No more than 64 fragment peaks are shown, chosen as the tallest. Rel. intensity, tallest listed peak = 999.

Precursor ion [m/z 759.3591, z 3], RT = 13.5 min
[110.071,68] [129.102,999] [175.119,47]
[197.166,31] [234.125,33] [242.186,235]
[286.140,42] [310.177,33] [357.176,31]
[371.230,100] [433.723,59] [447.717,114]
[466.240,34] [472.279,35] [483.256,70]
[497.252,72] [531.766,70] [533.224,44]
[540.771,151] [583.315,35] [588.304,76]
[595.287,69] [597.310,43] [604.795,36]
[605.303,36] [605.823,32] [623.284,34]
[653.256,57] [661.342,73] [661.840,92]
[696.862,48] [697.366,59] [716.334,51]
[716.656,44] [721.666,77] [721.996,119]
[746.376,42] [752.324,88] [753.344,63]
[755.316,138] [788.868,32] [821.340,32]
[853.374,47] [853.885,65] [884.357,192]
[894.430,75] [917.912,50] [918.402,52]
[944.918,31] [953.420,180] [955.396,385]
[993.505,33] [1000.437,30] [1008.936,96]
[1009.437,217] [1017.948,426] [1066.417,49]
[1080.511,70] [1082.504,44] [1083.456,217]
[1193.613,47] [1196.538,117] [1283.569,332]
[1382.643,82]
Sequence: LKEAEEGHVSLQAEC(cam)EQYR [99%]
Theoretical neutral mass: 2275.0539 Da; Precursor mass error: +0.7 ppm; Share of listed intensity explained: 68%; Residues the ladder does not order: G7-H8, Q17-Y18
Annotated peaks: 175.119 = y1, 466.240 = y3, 595.287 = y4, 755.316 = y5, 884.357 = y6, 955.396 = y7, 1083.456 = y8, 1196.538 = y9, 1283.569 = y10, 1382.643 = y11, 788.868 = y13^2, 853.374 = y14^2, 917.912 = y15^2, 953.420 = y16^2, 1017.948 = y17^2, 721.666 = y18^3, 242.186 = b2, 371.230 = b3, 894.430 = b8, 447.717 = b8^2, 993.505 = b9, 497.252 = b9^2, 540.771 = b10^2, 1193.613 = b11, 597.310 = b11^2, 661.342 = b12^2, 696.862 = b13^2, 1066.417 = y8-17, 533.224 = y8-18^2, 944.918 = y16-17^2, 1008.936 = y17-18^2, 1009.437 = y17-17^2, 531.766 = b10-18^2, 588.304 = b11-18^2, 753.344 = precursor-18^3, 110.071 = imm. H, 661.840 = b12^2 iso1, 697.366 = b13^2 iso1, 721.996 = y18^3 iso1

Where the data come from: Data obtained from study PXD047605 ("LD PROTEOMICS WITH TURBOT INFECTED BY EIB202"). Taxon: Scophthalmus maximus. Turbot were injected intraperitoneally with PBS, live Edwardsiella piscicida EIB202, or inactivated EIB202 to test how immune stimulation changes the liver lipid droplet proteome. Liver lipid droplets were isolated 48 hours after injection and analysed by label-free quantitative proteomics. Sample conditions: material: liver lipid droplets; time: 48 hours post-injection; treatment: PBS injection (control). Digested with trypsin. Peptides were fragmented with HCD and the spectra were recorded on Q Exactive HF.